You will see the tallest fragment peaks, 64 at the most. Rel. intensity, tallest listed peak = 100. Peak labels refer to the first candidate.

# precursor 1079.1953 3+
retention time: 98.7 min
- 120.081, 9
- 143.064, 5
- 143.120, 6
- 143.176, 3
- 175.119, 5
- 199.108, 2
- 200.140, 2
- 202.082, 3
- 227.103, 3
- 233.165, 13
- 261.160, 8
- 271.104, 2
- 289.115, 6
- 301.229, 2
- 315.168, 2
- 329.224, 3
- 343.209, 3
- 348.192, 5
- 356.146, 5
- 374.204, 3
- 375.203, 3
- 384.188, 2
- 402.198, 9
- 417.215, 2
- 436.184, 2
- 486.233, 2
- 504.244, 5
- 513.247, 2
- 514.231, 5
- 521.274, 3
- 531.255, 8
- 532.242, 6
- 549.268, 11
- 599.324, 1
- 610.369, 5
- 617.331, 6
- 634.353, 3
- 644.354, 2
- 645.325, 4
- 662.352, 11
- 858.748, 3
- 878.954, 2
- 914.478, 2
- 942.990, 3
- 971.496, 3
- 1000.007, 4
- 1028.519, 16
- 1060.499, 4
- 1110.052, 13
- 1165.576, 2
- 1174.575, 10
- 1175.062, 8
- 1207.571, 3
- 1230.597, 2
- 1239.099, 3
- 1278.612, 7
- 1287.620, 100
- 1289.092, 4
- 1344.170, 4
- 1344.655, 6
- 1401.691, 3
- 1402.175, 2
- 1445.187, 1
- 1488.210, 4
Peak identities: y24++ = 1287.620, y20++ = 1028.519, y21++ = 1110.052, a2 = 233.165, b5 = 549.268, b6 = 662.352, y22++ = 1174.575, Imm-F = 120.081, ISSN internal = 402.198, b5-H2O = 531.255, b2 = 261.160, y24-H2O++ = 1278.612, SSN internal = 289.115, b5-NH3 = 532.242, PEE internal = 356.146, b3 = 348.192, y1 = 175.119, y28++ = 1488.210, b6-NH3 = 645.325, y19++ = 1000.007, y25++ = 1344.170, PE internal = 227.103, a6 = 634.353, a5 = 521.274, SN internal = 202.082, y17++ = 942.990, y23++ = 1239.099, y18++ = 971.496, SNI internal = 315.168, b4-H2O = 417.215, y15++ = 878.954, y22-H2O++ = 1165.576, SSN-H2O internal = 271.104, PE-CO internal = 199.108, y16++ = 914.478
Match: FISSNIPEEYGGGGAGYVSYAIVMEEIARR
Posterior probability: 90%
PTMs: none
Elemental formula: C144H219N37O46S
Theoretical neutral mass: 3234.5656 Da
Error: -0.5 ppm
Explained intensity: 75%
Backbone bonds with an ion: 14 of 29
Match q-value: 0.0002
From protein: Acyl-CoA dehydrogenase, short-chain specific (acdB, Q188I5)
Neutral mass: 3234.564 Da

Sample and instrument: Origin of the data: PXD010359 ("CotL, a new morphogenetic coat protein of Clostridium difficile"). The sample was prepared from Clostridioides difficile 630. Sample details: strain: 630; material: spores; extract: total spore proteins, urea 8 M. The protein sample was treated with trypsin for digestion. Run on Q Exactive HF, fragmented with HCD.